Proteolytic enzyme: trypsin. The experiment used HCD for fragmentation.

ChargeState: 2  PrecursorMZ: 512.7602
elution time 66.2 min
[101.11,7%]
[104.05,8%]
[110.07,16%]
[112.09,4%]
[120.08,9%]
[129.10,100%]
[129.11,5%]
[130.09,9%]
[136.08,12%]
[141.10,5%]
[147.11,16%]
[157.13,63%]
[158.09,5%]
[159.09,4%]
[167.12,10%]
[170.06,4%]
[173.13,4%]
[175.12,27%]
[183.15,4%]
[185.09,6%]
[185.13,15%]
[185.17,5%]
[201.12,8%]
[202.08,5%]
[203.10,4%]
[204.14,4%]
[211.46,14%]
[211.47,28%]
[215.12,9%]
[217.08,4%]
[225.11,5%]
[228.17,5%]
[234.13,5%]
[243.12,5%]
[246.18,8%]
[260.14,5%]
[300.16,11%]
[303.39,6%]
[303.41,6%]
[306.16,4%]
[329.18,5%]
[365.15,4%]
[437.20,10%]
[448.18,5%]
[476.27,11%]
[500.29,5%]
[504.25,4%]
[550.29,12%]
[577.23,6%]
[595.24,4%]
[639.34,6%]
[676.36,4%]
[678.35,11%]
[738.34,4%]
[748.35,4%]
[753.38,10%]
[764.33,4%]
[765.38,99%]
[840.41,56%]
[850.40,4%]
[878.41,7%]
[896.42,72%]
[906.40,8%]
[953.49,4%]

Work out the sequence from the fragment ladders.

The uncharged mass of the precursor at m/z 512.7602 (2+) is 1023.506 Da.

Reading from the C-terminal end, the y series starts at water plus a proton (19.018):
y1 175.12: +156.10 = R
y2 306.16: +131.04 = M
y3 437.20: +131.04 = M
y4 550.29: +113.09 = L/I
y5 678.35: +128.06 = Q
y6 765.38: +87.03 = S
y7 896.42: +131.04 = M
Remainder from the last y ion to MH+: 128.09 = K

Beginning at a proton (1.007), read the b ions from the N-terminus:
b2 260.14: +259.13 = a gap that may be K + M (this step gives no order)
b? 850.40: +590.26 = residues not identified by this step
From the final b ion to the whole peptide (MH+ minus water): 156.10 = R

The matched sequence, KMSQLMMR, has a theoretical mass of 1023.503 Da. These steps cannot tell L from I.

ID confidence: confident
Fragment assignments:
101.11  a1
104.05  immonium M
112.09  immonium R-NH3
158.09  y1-NH3
175.12  y1
243.12  b2-NH3
260.14  b2
306.16  y2
329.18  int SQL
437.20  y3
504.25  prec-NH3²⁺
550.29  y4
678.35  y5
748.35  y6-NH3
765.38  y6
850.40  b7
878.41  y7-H2O
896.42  y7